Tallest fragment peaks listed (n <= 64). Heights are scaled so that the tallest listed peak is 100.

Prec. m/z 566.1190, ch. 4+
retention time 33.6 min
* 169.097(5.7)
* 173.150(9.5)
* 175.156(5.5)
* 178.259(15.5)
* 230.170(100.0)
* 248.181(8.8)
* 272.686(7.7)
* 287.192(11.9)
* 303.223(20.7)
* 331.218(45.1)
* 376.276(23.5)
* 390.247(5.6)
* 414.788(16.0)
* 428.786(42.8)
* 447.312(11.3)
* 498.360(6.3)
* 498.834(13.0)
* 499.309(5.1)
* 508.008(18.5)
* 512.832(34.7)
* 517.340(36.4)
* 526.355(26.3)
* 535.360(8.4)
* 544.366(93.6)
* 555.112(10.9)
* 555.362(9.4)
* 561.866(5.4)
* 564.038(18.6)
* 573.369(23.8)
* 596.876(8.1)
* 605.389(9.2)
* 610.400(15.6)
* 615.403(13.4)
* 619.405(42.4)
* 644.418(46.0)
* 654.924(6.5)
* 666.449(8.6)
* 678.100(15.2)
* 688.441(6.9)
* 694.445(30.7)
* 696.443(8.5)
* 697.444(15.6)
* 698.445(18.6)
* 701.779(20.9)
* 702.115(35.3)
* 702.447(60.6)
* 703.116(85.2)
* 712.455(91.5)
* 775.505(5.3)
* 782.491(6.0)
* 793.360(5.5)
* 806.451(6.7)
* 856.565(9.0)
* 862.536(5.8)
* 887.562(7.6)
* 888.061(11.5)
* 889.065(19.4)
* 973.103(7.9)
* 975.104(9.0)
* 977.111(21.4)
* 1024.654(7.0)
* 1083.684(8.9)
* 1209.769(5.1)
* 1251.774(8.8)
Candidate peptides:
#1 [TMT6plex]-TPAK[TMT6plex]PAPAK[TMT6plex]PAPAK[TMT6plex] 0.99
Theoretical neutral mass: 2260.4442 Da; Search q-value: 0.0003; Neutral mass: 2260.447 Da; Residues the ladder does not order: P2-A3, P7-A8
Assigned peaks: cleaved tag (230.170), y3 (544.366), y5 (712.455), y13+++ (644.418), b1 (331.218), b4++ (428.786), y8++ (619.405), b9+++ (517.340), b6++ (512.832), int(PAK[TMT6plex]PA) (694.445), y3-H2O (526.355), b11+++ (573.369), y1 (376.276), a1 (303.223), y4 (615.403), y2 (447.312), b4 (856.565), y6++ (535.360), b8++ (596.876), y3++ (272.686), b6 (1024.654), y9++ (654.924), int(PA) (169.097), precursor-NH3++++ (561.866), b9++ (775.505), b3 (499.309)

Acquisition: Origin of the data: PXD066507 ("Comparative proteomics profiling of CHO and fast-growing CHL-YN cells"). Sample source (organism): Cricetulus griseus. Experimental condition: tmt channels: CHO-K1-IgG cells, CHL-YN-IgG cells, lung tissue (triplicates); fraction: 23. Digestion protease: trypsin. Acquired on Orbitrap Fusion Lumos with HCD.